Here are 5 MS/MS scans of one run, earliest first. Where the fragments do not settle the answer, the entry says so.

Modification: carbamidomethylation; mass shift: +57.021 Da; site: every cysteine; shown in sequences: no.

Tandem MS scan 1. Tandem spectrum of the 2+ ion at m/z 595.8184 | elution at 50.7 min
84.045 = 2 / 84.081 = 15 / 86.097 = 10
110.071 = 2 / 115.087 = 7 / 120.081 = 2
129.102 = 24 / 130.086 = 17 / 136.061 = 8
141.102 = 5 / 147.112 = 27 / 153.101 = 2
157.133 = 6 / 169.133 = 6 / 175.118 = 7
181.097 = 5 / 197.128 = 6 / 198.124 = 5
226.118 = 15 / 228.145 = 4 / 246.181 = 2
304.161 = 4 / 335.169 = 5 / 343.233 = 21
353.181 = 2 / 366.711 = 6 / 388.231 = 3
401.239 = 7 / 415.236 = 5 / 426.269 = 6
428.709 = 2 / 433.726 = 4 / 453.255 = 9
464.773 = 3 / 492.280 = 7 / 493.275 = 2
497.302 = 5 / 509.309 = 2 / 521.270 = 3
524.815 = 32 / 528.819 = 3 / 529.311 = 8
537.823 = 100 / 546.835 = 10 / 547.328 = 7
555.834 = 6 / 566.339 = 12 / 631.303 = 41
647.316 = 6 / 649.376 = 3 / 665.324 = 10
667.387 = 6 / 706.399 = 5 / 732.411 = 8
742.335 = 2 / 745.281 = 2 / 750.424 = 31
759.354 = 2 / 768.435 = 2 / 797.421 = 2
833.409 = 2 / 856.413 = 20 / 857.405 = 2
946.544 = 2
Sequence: RAPQITT[+79.9663]PVK
Posterior probability: 99%
Modified residues: phosphorylation on T7; Formula: C49H88N15O17P; Explained intensity: 33%; Cleavages seen: 8 of 9; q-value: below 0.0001
Identified fragments:
84.045 = 2 "imm Q-NH3" / 84.081 = 15 "imm K-NH3" / 86.097 = 10 "imm L/I"
110.071 = 2 "n/a" / 115.087 = 7 "n/a" / 120.081 = 2 "n/a"
129.102 = 24 "y1-H2O" / 130.086 = 17 "y1-NH3" / 136.061 = 8 "n/a"
141.102 = 5 "n/a" / 147.112 = 27 "y1" / 153.101 = 2 "n/a"
157.133 = 6 "n/a" / 169.133 = 6 "n/a" / 175.118 = 7 "n/a"
181.097 = 5 "n/a" / 197.128 = 6 "n/a" / 198.124 = 5 "n/a"
226.118 = 15 "n/a" / 228.145 = 4 "b2" / 246.181 = 2 "y2"
304.161 = 4 "n/a" / 335.169 = 5 "n/a" / 343.233 = 21 "y3"
353.181 = 2 "n/a" / 366.711 = 6 "n/a" / 388.231 = 3 "n/a"
401.239 = 7 "n/a" / 415.236 = 5 "n/a" / 426.269 = 6 "y4-H3PO4"
428.709 = 2 "n/a" / 433.726 = 4 "y7^2+" / 453.255 = 9 "b4"
464.773 = 3 "n/a" / 492.280 = 7 "n/a" / 493.275 = 2 "n/a"
497.302 = 5 "n/a" / 509.309 = 2 "n/a" / 521.270 = 3 "n/a"
524.815 = 32 "n/a" / 528.819 = 3 "n/a" / 529.311 = 8 "n/a"
537.823 = 100 "n/a" / 546.835 = 10 "n/a" / 547.328 = 7 "n/a"
555.834 = 6 "n/a" / 566.339 = 12 "b5" / 631.303 = 41 "n/a"
647.316 = 6 "n/a" / 649.376 = 3 "b6-H2O" / 665.324 = 10 "n/a"
667.387 = 6 "b6" / 706.399 = 5 "n/a" / 732.411 = 8 "n/a"
742.335 = 2 "n/a" / 745.281 = 2 "n/a" / 750.424 = 31 "b7-H3PO4"
759.354 = 2 "n/a" / 768.435 = 2 "n/a" / 797.421 = 2 "n/a"
833.409 = 2 "n/a" / 856.413 = 20 "n/a" / 857.405 = 2 "n/a"
946.544 = 2 "b9-H3PO4"

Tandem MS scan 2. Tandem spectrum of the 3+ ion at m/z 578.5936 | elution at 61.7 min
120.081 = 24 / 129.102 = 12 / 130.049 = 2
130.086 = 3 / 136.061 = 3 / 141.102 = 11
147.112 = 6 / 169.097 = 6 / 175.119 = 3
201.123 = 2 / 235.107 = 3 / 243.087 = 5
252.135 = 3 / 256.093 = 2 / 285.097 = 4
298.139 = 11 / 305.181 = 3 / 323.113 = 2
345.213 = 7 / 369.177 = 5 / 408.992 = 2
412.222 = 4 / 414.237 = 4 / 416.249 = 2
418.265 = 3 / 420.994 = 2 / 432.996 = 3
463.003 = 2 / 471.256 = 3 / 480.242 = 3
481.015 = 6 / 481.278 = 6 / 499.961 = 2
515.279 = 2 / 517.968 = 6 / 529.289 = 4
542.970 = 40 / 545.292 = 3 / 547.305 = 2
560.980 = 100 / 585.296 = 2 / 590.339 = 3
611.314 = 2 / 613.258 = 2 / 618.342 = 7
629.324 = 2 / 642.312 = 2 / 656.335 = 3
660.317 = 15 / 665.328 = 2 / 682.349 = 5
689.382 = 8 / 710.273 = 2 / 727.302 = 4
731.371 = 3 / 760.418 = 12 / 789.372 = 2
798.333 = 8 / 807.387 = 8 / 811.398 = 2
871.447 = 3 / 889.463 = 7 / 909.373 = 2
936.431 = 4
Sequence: KSTVEDFEANTS[+79.9663]PTK
Posterior probability: 90%
Other candidates: KSTVEDFEANT[+79.9663]SPTK (5%)
Same sequence; the site is what is uncertain.
Modified residues: phosphorylation on S12; Formula: C70H113N18O31P; Explained intensity: 27%; Cleavages seen: 9 of 14; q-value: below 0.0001
Identified fragments for the leading candidate:
120.081 = 24 "imm F" / 129.102 = 12 "y1-H2O" / 130.049 = 2 "n/a"
130.086 = 3 "y1-NH3" / 136.061 = 3 "n/a" / 141.102 = 11 "n/a"
147.112 = 6 "y1" / 169.097 = 6 "n/a" / 175.119 = 3 "n/a"
201.123 = 2 "n/a" / 235.107 = 3 "n/a" / 243.087 = 5 "n/a"
252.135 = 3 "n/a" / 256.093 = 2 "n/a" / 285.097 = 4 "n/a"
298.139 = 11 "n/a" / 305.181 = 3 "n/a" / 323.113 = 2 "n/a"
345.213 = 7 "y3" / 369.177 = 5 "n/a" / 408.992 = 2 "n/a"
412.222 = 4 "n/a" / 414.237 = 4 "y4-H3PO4" / 416.249 = 2 "b4"
418.265 = 3 "n/a" / 420.994 = 2 "n/a" / 432.996 = 3 "n/a"
463.003 = 2 "n/a" / 471.256 = 3 "n/a" / 480.242 = 3 "n/a"
481.015 = 6 "n/a" / 481.278 = 6 "n/a" / 499.961 = 2 "n/a"
515.279 = 2 "y5-H3PO4" / 517.968 = 6 "n/a" / 529.289 = 4 "n/a"
542.970 = 40 "n/a" / 545.292 = 3 "b5" / 547.305 = 2 "n/a"
560.980 = 100 "n/a" / 585.296 = 2 "n/a" / 590.339 = 3 "n/a"
611.314 = 2 "n/a" / 613.258 = 2 "y5" / 618.342 = 7 "n/a"
629.324 = 2 "y6-H3PO4" / 642.312 = 2 "b6-H2O" / 656.335 = 3 "n/a"
660.317 = 15 "b6" / 665.328 = 2 "n/a" / 682.349 = 5 "n/a"
689.382 = 8 "n/a" / 710.273 = 2 "y6-NH3" / 727.302 = 4 "y6"
731.371 = 3 "n/a" / 760.418 = 12 "n/a" / 789.372 = 2 "b7-H2O"
798.333 = 8 "y7" / 807.387 = 8 "b7" / 811.398 = 2 "n/a"
871.447 = 3 "n/a" / 889.463 = 7 "n/a" / 909.373 = 2 "y8-H2O"
936.431 = 4 "b8"

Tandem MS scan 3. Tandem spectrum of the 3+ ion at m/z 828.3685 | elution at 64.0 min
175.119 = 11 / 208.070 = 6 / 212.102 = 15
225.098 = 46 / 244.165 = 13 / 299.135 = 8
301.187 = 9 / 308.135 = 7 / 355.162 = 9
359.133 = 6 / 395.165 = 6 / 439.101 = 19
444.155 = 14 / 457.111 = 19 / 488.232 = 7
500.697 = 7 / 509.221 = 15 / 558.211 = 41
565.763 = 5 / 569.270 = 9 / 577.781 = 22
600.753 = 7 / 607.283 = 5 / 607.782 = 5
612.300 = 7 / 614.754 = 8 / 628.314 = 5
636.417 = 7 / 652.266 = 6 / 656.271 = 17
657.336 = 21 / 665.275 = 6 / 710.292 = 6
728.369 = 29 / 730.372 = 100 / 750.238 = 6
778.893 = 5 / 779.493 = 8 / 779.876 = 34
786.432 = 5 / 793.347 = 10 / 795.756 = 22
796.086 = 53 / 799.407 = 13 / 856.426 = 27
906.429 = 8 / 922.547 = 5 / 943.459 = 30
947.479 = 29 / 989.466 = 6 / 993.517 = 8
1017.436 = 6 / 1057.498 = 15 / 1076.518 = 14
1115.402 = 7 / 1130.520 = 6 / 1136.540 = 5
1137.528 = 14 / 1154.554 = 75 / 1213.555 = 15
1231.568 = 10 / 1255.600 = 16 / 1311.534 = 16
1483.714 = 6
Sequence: SHTS[+79.9663]EGAHLDITPNSGAAGNNAGPK
Posterior probability: 55%
Other candidates: SHT[+79.9663]SEGAHLDITPNSGAAGNNAGPK (45%)
Same sequence; the site is what is uncertain.
Identified fragments for the leading candidate:
175.119 = 11 "n/a" / 208.070 = 6 "n/a" / 212.102 = 15 "int. PN"
225.098 = 46 "b2" / 244.165 = 13 "y2" / 299.135 = 8 "int. PNS"
301.187 = 9 "y3" / 308.135 = 7 "b3-H2O" / 355.162 = 9 "n/a"
359.133 = 6 "n/a" / 395.165 = 6 "b4-H3PO4" / 439.101 = 19 "n/a"
444.155 = 14 "b8^2+" / 457.111 = 19 "n/a" / 488.232 = 7 "n/a"
500.697 = 7 "b9^2+" / 509.221 = 15 "b10-H3PO4^2+" / 558.211 = 41 "b10^2+"
565.763 = 5 "b11-H3PO4^2+" / 569.270 = 9 "y13-NH3^2+" / 577.781 = 22 "y13^2+"
600.753 = 7 "n/a" / 607.283 = 5 "n/a" / 607.782 = 5 "n/a"
612.300 = 7 "n/a" / 614.754 = 8 "b11^2+" / 628.314 = 5 "n/a"
636.417 = 7 "n/a" / 652.266 = 6 "b7-H3PO4" / 656.271 = 17 "b12-H2O^2+"
657.336 = 21 "y7" / 665.275 = 6 "b12^2+" / 710.292 = 6 "n/a"
728.369 = 29 "y8" / 730.372 = 100 "n/a" / 750.238 = 6 "b7"
778.893 = 5 "n/a" / 779.493 = 8 "n/a" / 779.876 = 34 "n/a"
786.432 = 5 "n/a" / 793.347 = 10 "n/a" / 795.756 = 22 "n/a"
796.086 = 53 "n/a" / 799.407 = 13 "y9" / 856.426 = 27 "y10"
906.429 = 8 "n/a" / 922.547 = 5 "n/a" / 943.459 = 30 "y11"
947.479 = 29 "n/a" / 989.466 = 6 "n/a" / 993.517 = 8 "n/a"
1017.436 = 6 "b10-H3PO4" / 1057.498 = 15 "y12" / 1076.518 = 14 "n/a"
1115.402 = 7 "b10" / 1130.520 = 6 "b11-H3PO4" / 1136.540 = 5 "y13-H2O"
1137.528 = 14 "y13-NH3" / 1154.554 = 75 "y13" / 1213.555 = 15 "n/a"
1231.568 = 10 "b12-H3PO4" / 1255.600 = 16 "y14" / 1311.534 = 16 "b12-H2O"
1483.714 = 6 "y16"

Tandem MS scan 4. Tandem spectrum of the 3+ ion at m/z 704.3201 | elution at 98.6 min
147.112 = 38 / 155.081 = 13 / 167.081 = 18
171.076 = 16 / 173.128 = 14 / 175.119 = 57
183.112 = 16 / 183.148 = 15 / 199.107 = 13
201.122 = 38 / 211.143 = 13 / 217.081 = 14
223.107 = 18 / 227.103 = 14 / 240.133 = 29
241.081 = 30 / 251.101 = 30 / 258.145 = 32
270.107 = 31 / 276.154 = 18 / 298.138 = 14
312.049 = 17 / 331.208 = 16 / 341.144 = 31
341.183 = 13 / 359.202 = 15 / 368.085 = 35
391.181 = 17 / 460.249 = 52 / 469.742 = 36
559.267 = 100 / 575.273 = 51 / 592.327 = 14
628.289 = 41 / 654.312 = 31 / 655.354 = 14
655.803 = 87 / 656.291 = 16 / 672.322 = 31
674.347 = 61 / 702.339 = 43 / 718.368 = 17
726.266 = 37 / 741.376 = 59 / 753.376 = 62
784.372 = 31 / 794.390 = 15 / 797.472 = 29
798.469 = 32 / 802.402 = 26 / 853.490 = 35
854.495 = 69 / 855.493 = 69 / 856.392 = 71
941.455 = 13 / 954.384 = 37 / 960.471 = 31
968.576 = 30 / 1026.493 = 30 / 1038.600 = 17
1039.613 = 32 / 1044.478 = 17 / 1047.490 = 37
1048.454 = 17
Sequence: NLHQSGFS[+79.9663]LSGTQVDEGVR
Posterior probability: 75%
Other candidates: NLHQS[+79.9663]GFSLSGTQVDEGVR (10%)
Same sequence; the site is what is uncertain.
Identified fragments for the leading candidate:
147.112 = 38 "n/a" / 155.081 = 13 "n/a" / 167.081 = 18 "n/a"
171.076 = 16 "n/a" / 173.128 = 14 "n/a" / 175.119 = 57 "y1"
183.112 = 16 "n/a" / 183.148 = 15 "n/a" / 199.107 = 13 "n/a"
201.122 = 38 "n/a" / 211.143 = 13 "n/a" / 217.081 = 14 "n/a"
223.107 = 18 "n/a" / 227.103 = 14 "n/a" / 240.133 = 29 "n/a"
241.081 = 30 "n/a" / 251.101 = 30 "n/a" / 258.145 = 32 "n/a"
270.107 = 31 "n/a" / 276.154 = 18 "n/a" / 298.138 = 14 "n/a"
312.049 = 17 "n/a" / 331.208 = 16 "y3" / 341.144 = 31 "n/a"
341.183 = 13 "n/a" / 359.202 = 15 "n/a" / 368.085 = 35 "n/a"
391.181 = 17 "n/a" / 460.249 = 52 "y4" / 469.742 = 36 "n/a"
559.267 = 100 "n/a" / 575.273 = 51 "y5" / 592.327 = 14 "n/a"
628.289 = 41 "n/a" / 654.312 = 31 "n/a" / 655.354 = 14 "n/a"
655.803 = 87 "n/a" / 656.291 = 16 "n/a" / 672.322 = 31 "n/a"
674.347 = 61 "y6" / 702.339 = 43 "n/a" / 718.368 = 17 "n/a"
726.266 = 37 "n/a" / 741.376 = 59 "n/a" / 753.376 = 62 "n/a"
784.372 = 31 "b7" / 794.390 = 15 "n/a" / 797.472 = 29 "n/a"
798.469 = 32 "n/a" / 802.402 = 26 "y7" / 853.490 = 35 "n/a"
854.495 = 69 "n/a" / 855.493 = 69 "n/a" / 856.392 = 71 "n/a"
941.455 = 13 "n/a" / 954.384 = 37 "n/a" / 960.471 = 31 "y9"
968.576 = 30 "n/a" / 1026.493 = 30 "n/a" / 1038.600 = 17 "n/a"
1039.613 = 32 "n/a" / 1044.478 = 17 "n/a" / 1047.490 = 37 "n/a"
1048.454 = 17 "n/a"

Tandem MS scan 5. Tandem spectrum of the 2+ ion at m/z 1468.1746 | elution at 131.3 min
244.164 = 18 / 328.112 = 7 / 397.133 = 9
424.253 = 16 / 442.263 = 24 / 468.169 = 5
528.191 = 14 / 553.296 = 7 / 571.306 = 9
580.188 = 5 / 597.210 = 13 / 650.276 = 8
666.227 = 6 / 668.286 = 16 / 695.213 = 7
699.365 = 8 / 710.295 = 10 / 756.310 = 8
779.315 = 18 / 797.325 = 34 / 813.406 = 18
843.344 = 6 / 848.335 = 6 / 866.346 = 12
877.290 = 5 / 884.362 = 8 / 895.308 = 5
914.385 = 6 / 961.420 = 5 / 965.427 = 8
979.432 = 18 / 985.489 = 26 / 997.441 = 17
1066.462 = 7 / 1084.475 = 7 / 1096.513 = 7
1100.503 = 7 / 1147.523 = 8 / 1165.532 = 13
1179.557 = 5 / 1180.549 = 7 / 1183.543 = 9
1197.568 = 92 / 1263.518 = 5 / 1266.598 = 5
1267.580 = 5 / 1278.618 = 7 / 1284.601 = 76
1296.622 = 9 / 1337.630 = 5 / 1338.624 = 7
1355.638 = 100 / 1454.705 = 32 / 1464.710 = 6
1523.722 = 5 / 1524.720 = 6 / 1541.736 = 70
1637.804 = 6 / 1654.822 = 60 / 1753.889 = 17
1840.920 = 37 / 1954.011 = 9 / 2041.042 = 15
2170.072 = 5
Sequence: SLS[+79.9663]PDDAESLSVLSVASPDTANQEPTPK
Posterior probability: 95%
Other candidates: S[+79.9663]LSPDDAESLSVLSVASPDTANQEPTPK (5%)
Same sequence; the site is what is uncertain.
Modified residues: phosphorylation on S3; Formula: C120H196N31O52P; Explained intensity: 80%; Cleavages seen: 17 of 27; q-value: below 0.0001
Identified fragments for the leading candidate:
244.164 = 18 "y2" / 328.112 = 7 "int. PDD" / 397.133 = 9 "n/a"
424.253 = 16 "y4-H2O" / 442.263 = 24 "y4" / 468.169 = 5 "n/a"
528.191 = 14 "int. PDDAE" / 553.296 = 7 "y5-H2O" / 571.306 = 9 "y5"
580.188 = 5 "n/a" / 597.210 = 13 "n/a" / 650.276 = 8 "n/a"
666.227 = 6 "n/a" / 668.286 = 16 "b7-H3PO4" / 695.213 = 7 "n/a"
699.365 = 8 "y6" / 710.295 = 10 "n/a" / 756.310 = 8 "n/a"
779.315 = 18 "n/a" / 797.325 = 34 "b8-H3PO4" / 813.406 = 18 "y7"
843.344 = 6 "n/a" / 848.335 = 6 "n/a" / 866.346 = 12 "n/a"
877.290 = 5 "b8-H2O" / 884.362 = 8 "b9-H3PO4" / 895.308 = 5 "b8"
914.385 = 6 "n/a" / 961.420 = 5 "n/a" / 965.427 = 8 "n/a"
979.432 = 18 "n/a" / 985.489 = 26 "y9" / 997.441 = 17 "b10-H3PO4"
1066.462 = 7 "n/a" / 1084.475 = 7 "b11-H3PO4" / 1096.513 = 7 "n/a"
1100.503 = 7 "n/a" / 1147.523 = 8 "n/a" / 1165.532 = 13 "n/a"
1179.557 = 5 "y11-H2O" / 1180.549 = 7 "y11-NH3" / 1183.543 = 9 "b12-H3PO4"
1197.568 = 92 "y11" / 1263.518 = 5 "b12-H2O" / 1266.598 = 5 "y12-H2O"
1267.580 = 5 "y12-NH3" / 1278.618 = 7 "n/a" / 1284.601 = 76 "y12"
1296.622 = 9 "b13-H3PO4" / 1337.630 = 5 "y13-H2O" / 1338.624 = 7 "y13-H2O isotope"
1355.638 = 100 "y13" / 1454.705 = 32 "y14" / 1464.710 = 6 "n/a"
1523.722 = 5 "y15-H2O" / 1524.720 = 6 "y15-NH3" / 1541.736 = 70 "y15"
1637.804 = 6 "y16-NH3" / 1654.822 = 60 "y16" / 1753.889 = 17 "y17"
1840.920 = 37 "y18" / 1954.011 = 9 "y19" / 2041.042 = 15 "y20"
2170.072 = 5 "y21"

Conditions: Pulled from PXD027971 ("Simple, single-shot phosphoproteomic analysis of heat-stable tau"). The study's record names Macaca mulatta and Rattus norvegicus. Proteolysis: trypsin. Analysis was carried out on Q Exactive.